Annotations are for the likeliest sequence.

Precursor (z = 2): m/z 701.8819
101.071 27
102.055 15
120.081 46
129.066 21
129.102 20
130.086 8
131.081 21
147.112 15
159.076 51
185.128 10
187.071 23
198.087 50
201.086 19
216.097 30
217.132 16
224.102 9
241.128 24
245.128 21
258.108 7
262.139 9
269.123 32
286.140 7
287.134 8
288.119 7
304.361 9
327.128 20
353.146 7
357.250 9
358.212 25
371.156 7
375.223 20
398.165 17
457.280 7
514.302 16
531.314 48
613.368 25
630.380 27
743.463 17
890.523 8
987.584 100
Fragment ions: y9 at 987.58, int. AS at 159.08, b3-H2O at 198.09, y5 at 531.31, immonium F at 120.08, b4-H2O at 269.12, b3 at 216.10, a2 at 101.07, y6 at 630.38, int. PFL at 358.21, int. PFLVGV at 613.37, int. AS-CO at 131.08, b2 at 129.07, int. PF at 245.13, y1-H2O at 129.10, y3 at 375.22, int. AE at 201.09, y7 at 743.46, b5-H2O at 398.17, int. PFLVG at 514.30, int. PF-CO at 217.13, y1 at 147.11, immonium E at 102.06, y2 at 262.14, b4 at 287.13, y1-NH3 at 130.09, y8 at 890.52, int. SAE at 288.12, int. PFLV at 457.28
ID: GASAEPFLVGVLDK (0.99)
Modifications: none
Elemental formula: C64H103N15O20
Mass error: -0.8 ppm
Explained intensity: 85%
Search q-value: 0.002
Precursor neutral mass: 1401.749 Da
Order not shown by the fragments: G1-A2, G10-V11

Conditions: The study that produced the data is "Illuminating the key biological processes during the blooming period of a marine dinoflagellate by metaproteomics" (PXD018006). The specimen is from Prorocentrum donghaiense. Sample details: material: cells (field phytoplankton); setting: coastal sea, dinoflagellate bloom area; extract: tryptic peptides, high-pH reversed-phase fraction. Proteolytic enzyme: trypsin. Which instrument and fragmentation? Q Exactive HF and HCD.